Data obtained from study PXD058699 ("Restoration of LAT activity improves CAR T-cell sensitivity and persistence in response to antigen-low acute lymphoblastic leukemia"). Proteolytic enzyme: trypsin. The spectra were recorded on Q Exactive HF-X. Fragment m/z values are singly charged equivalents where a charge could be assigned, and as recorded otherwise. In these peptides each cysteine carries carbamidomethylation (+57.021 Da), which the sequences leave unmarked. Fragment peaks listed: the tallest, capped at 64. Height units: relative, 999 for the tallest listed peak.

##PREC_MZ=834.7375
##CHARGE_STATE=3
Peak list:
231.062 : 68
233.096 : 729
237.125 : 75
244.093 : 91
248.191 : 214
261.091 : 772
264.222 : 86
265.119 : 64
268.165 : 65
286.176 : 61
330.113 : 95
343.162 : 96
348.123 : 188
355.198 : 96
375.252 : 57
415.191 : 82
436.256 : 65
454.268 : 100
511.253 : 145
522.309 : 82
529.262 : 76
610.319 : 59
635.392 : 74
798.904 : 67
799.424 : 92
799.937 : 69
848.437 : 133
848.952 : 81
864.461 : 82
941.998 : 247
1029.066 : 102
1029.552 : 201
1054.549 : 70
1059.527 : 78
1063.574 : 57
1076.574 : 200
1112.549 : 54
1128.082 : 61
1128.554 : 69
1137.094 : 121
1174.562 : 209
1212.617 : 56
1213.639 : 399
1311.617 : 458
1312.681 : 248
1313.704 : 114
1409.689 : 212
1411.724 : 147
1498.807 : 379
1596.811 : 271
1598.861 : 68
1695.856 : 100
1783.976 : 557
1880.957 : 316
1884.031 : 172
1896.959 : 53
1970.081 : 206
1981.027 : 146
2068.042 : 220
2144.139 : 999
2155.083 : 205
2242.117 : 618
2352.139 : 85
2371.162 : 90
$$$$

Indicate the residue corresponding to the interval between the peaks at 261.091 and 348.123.
gap=87.032; residue=serine (S); residue mass=87.032

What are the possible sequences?
MESSSVSVVSVVHDTSTELLS[Phospho]PK[Label:2H(4)] (fairly high, 85%); or MESSSVSVVSVVHDTS[Phospho]TELLSPK[Label:2H(4)] (very low, 5%)

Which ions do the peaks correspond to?
y2: 248.191
y3: 415.191
y9: 1059.527
y10: 1174.562
y11: 1311.617
y14 2+: 798.904
y15: 1695.856
y15 2+: 848.437
y18: 1981.027
y19: 2068.042
y20: 2155.083
y21: 2242.117
y22: 2371.162
b2: 261.091
b3: 348.123
y4-NH3: 511.253
y10-H3PO4: 1076.574
y11-H3PO4: 1213.639
y14-H3PO4: 1498.807
y17-H3PO4: 1783.976
y19-H3PO4: 1970.081
y20-H3PO4 2+: 1029.066
y21-H3PO4: 2144.139
y21-H2O 2+: 1112.549
y22-H3PO4 2+: 1137.094
b3-H2O: 330.113
a2: 233.096
int VSV-H2O: 268.165
int VSV: 286.176

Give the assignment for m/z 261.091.
m/z 261.091 is b2: the first 2 residues (ME), charge 1+.